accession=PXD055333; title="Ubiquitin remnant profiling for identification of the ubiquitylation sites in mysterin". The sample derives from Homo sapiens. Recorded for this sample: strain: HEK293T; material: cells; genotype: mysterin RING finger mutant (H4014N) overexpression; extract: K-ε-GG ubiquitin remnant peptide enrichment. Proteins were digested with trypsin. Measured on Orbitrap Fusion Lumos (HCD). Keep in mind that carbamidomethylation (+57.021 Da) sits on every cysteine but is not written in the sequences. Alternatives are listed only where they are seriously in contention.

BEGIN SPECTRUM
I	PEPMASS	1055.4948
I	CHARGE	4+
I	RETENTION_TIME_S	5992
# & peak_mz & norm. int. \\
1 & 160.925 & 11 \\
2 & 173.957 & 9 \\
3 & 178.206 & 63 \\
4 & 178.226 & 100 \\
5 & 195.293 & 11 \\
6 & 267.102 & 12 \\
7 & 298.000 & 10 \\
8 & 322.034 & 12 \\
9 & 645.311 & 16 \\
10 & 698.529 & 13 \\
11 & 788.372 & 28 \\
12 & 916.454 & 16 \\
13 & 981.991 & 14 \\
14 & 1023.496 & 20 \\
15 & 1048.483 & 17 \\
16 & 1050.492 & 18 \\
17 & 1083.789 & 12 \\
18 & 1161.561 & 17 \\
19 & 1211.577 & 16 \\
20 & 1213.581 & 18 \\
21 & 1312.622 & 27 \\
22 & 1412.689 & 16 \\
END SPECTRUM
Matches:
#1 FRPASDNPYLQLSQEEEDLEMESVVTTSGVMESMK(gg)K	toss-up
Annotated peaks: b11^2 (645.311), b7 (788.372), y8 (1023.496), b9 (1048.483), y18^2 (1050.492), b10 (1161.561), y10 (1211.577), y11 (1312.622)